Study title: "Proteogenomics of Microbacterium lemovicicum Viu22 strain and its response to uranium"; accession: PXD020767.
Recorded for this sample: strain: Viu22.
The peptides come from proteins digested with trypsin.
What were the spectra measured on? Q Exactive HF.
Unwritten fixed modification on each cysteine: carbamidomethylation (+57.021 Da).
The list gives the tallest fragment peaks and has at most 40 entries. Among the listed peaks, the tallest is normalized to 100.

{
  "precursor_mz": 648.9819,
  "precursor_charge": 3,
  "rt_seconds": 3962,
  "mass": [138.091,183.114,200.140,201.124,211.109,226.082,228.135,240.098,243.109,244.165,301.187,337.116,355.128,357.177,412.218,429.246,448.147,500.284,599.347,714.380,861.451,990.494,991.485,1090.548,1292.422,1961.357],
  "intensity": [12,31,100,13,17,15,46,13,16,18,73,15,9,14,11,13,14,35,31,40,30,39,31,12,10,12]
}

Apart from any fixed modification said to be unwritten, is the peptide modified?
None.

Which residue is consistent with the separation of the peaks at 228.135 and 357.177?
Observed difference: 129.042. Matching residue: glutamate (E). Residue mass: 129.043.

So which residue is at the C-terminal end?
The residue is lysine (K).

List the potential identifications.
NLEENQQVEFDVAQGPK
Confidence: 99%
Not ruled out: n/a

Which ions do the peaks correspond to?
244.17  y2
301.19  y3
429.25  y4
500.28  y5
599.35  y6
714.38  y7
861.45  y8
990.49  y9
228.14  b2
357.18  b3
412.22  y4-17
211.11  b2-17
200.14  a2
243.11  internal NQ

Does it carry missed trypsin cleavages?
The peptide contains none.